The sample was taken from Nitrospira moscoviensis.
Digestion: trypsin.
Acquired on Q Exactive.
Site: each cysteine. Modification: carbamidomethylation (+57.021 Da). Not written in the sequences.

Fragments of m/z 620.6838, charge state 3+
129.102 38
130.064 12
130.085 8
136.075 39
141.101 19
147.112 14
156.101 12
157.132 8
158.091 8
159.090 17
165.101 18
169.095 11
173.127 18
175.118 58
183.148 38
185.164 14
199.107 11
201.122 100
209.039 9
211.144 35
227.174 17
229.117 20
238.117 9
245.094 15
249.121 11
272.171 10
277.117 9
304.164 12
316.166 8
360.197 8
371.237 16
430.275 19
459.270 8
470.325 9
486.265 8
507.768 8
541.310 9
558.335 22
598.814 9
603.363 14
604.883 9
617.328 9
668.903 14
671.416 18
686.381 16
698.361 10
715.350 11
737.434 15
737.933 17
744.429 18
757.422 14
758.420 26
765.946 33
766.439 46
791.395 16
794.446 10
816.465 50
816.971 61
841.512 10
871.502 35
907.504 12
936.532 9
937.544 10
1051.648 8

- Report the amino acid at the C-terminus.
  R = arginine.

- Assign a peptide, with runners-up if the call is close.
  DITGHERPIGILQAALR 0.99

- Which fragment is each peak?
  175.118 y1, 430.275 y4, 558.335 y5, 671.416 y6, 841.512 y8, 1051.648 y10, 668.903 y12(2+), 737.434 y13(2+), 765.946 y14(2+), 816.465 y15(2+), 229.117 b2, 158.091 y1-NH3, 541.310 y5-NH3, 757.422 y14-NH3(2+), 201.122 a2, 737.933 y13(2+) 13C, 816.971 y15(2+) 13C

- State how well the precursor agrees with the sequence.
  m/z (calc) = 620.6865; error = -4.4 ppm.

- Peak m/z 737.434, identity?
  That peak, m/z 737.434, is y13(2+): the last 13 residues (HERPIGILQAALR), charge 2+.

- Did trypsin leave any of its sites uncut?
  None.